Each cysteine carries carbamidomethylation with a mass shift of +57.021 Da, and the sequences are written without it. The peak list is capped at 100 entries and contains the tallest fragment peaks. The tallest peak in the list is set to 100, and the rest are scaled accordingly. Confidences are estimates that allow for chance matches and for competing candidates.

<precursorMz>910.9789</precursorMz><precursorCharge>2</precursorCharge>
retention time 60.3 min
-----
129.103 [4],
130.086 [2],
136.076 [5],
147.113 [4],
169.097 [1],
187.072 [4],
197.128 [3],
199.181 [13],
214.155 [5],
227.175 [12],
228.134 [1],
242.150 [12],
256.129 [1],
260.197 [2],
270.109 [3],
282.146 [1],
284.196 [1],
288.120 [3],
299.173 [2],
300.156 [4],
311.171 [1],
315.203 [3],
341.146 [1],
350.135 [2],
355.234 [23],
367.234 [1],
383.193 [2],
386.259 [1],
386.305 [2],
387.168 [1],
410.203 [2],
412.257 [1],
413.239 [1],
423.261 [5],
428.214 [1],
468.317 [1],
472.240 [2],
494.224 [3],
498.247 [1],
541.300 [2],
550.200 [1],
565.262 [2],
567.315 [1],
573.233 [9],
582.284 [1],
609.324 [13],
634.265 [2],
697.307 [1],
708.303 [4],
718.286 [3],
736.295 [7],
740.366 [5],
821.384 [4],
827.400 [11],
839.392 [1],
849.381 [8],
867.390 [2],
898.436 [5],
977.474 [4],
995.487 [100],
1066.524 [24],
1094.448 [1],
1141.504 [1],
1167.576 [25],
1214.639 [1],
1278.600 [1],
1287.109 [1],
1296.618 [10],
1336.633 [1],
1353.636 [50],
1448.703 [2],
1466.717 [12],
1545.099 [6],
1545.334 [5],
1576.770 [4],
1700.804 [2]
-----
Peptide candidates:
1. ILQLGETAPASMGEYLK (confidence 99%)
Mods: none
Molecular formula: C81H133N19O26S
Calculated monoisotopic mass: 1819.9390 Da
Explained intensity: 82%
Bond coverage: 14 of 16
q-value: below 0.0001
Source protein: Antigen TyF1 (FUT82_14230, A0A0B7GSH7)
Residues: 59-75
Precursor neutral mass: 1819.943 Da
Peak identities:
- 129.103: y1-H2O
- 130.086: y1-NH3
- 136.076: immonium Y
- 147.113: y1
- 169.097: internal AP
- 187.072: internal GE
- 199.181: a2
- 214.155: internal LQ-CO
- 227.175: b2
- 242.150: internal LQ
- 256.129: internal PAS
- 260.197: y2
- 270.109: internal GET-H2O
- 282.146: internal LGE-H2O
- 288.120: internal GET
- 299.173: internal QLG
- 300.156: internal LGE
- 350.135: internal GEY
- 355.234: b3
- 387.168: internal PASM
- 412.257: internal LQLG
- 423.261: y3
- 428.214: internal QLGE
- 468.317: b4
- 498.247: y9²⁺
- 573.233: internal PASMGE
- 609.324: y5
- 740.366: y6
- 827.400: y7
- 898.436: y8
- 977.474: y9-H2O
- 995.487: y9
- 1066.524: y10
- 1167.576: y11
- 1278.600: y12-H2O
- 1296.618: y12
- 1353.636: y13
- 1448.703: y14-H2O
- 1466.717: y14
- 1576.770: y15-H2O

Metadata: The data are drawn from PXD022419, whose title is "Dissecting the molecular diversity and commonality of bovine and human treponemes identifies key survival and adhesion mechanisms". Experimental condition: organism: Treponema phagedenis; material: cell pellet. Proteolytic enzyme: trypsin. The data come from Q Exactive.